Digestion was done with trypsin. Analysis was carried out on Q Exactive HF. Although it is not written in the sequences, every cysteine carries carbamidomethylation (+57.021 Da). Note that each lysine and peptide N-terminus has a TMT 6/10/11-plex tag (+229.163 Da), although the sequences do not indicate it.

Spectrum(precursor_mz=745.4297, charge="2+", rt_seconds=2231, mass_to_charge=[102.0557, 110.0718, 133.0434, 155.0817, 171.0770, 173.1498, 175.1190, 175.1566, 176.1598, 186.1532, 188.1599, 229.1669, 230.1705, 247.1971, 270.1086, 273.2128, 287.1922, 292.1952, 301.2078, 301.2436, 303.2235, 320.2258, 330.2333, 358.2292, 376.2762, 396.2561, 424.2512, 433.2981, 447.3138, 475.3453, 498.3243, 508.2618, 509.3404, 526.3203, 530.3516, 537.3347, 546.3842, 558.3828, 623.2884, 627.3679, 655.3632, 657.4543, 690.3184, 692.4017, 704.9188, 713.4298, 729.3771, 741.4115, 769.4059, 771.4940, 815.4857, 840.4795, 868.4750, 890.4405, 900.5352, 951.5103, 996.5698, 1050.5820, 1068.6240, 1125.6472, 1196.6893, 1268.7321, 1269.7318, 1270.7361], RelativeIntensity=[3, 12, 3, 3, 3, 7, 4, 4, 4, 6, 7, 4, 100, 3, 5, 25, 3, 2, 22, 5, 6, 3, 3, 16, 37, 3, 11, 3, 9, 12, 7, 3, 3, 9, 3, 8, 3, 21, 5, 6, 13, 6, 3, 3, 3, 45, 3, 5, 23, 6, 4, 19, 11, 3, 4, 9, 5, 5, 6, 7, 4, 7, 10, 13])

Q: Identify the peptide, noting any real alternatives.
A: AGPAENVM[+15.9949]VK - confident

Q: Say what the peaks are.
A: immonium E 102.0557, tag ion 230.1705, a1 273.2128, b1 301.2078, a2 330.2333, b2 358.2292, y1 376.2762, y2 475.3453, a4 498.3243, b4 526.3203, y3-64 558.3828, a5 627.3679, b5 655.3632, y4-64 657.4543, precursor-64^2+ 713.4298, a6 741.4115, b6 769.4059, y5-64 771.4940, a7 840.4795, b7 868.4750, y6-64 900.5352, b8-64 951.5103, b9-64 1050.5820, y8-64 1068.6240, y9-64 1125.6472

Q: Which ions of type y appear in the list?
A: y1 and y2.

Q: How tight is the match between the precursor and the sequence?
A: The error is +4.9 ppm, given a calculated m/z of 745.4261.